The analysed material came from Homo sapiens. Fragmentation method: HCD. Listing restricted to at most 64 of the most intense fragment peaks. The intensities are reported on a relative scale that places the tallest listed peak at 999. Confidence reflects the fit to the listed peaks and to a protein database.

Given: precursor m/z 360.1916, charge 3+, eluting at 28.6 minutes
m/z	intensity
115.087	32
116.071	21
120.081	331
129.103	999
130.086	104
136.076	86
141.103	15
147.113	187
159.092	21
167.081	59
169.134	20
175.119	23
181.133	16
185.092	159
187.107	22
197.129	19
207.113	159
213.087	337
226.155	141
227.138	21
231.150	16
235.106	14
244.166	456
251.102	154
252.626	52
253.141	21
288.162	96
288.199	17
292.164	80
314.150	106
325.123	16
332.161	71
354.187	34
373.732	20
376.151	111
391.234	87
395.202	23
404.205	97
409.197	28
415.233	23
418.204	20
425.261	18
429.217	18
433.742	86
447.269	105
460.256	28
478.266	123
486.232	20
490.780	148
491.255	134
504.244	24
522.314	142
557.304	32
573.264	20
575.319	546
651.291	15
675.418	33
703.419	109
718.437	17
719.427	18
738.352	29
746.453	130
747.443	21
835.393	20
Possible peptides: {"PDYKPSFPK": "very strong"}
PTMs: none; Elemental formula: C52H75N11O14; Mass error: +3.2 ppm; Protein: Cyclin-dependent kinase 2 (CDK2, P24941); Residues: 234-242; Taxon: Homo sapiens; Observed mass: 1077.553 Da; Stretches of unproven order: none
Interpreted peaks: {"120.081": "imm. F", "129.103": "y1-H2O", "130.086": "y1-NH3", "136.076": "imm. Y", "147.113": "y1", "185.092": "a2", "207.113": "internal-SF-CO", "213.087": "b2", "226.155": "y2-H2O", "227.138": "y2-NH3", "235.106": "internal-SF", "244.166": "y2", "252.626": "b4++", "288.162": "y5++", "292.164": "internal-YK", "314.150": "internal-PSF-H2O", "332.161": "internal-PSF", "354.187": "prec-H2O+++", "376.151": "b3", "391.234": "y3", "409.197": "b7-H2O++", "418.204": "b7++", "429.217": "internal-PSFP", "433.742": "y7++", "460.256": "y4-H2O", "478.266": "y4", "486.232": "b4-H2O", "491.255": "y8++", "504.244": "b4", "557.304": "y5-H2O", "575.319": "y5", "703.419": "y6", "835.393": "b7"}